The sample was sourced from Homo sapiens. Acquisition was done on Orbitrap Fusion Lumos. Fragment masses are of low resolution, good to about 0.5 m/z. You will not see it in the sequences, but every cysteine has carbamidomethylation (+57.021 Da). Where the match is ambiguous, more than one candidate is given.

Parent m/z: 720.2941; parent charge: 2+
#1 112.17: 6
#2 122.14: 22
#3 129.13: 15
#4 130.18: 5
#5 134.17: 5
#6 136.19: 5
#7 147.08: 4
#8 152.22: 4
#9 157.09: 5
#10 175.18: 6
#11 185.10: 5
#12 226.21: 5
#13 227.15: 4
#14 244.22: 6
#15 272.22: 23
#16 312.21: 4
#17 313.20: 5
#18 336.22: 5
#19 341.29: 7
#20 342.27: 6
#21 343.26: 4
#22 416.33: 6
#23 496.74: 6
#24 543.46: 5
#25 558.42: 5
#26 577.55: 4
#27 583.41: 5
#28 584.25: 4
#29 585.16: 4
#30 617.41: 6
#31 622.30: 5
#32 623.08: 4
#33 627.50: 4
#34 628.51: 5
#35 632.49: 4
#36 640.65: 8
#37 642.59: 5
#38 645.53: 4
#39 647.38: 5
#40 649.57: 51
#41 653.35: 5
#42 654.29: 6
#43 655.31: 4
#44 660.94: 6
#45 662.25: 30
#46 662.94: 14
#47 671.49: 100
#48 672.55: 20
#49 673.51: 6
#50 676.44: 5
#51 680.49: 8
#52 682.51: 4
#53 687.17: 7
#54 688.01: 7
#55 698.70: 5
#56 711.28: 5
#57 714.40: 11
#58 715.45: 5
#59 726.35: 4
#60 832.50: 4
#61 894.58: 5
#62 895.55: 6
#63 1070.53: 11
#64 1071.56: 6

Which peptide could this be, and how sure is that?
EGREES(+79.97)EAEAPR - 0.99

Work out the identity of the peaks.
157.09 (y1-H2O), 175.18 (y1), 272.22 (y2), 543.46 (y5), 583.41 (b5-H2O), 654.29 (y6-H2O), 671.49 (p-H3PO4²⁺), 1070.53 (b10-H3PO4), 1071.56 (b10-H3PO4 iso1)

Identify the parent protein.
Nestin (NES, P48681), residues 1170 to 1181.

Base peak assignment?
At m/z 671.49 the ion is p-H3PO4²⁺, which denotes the whole peptide after loss of phosphoric acid.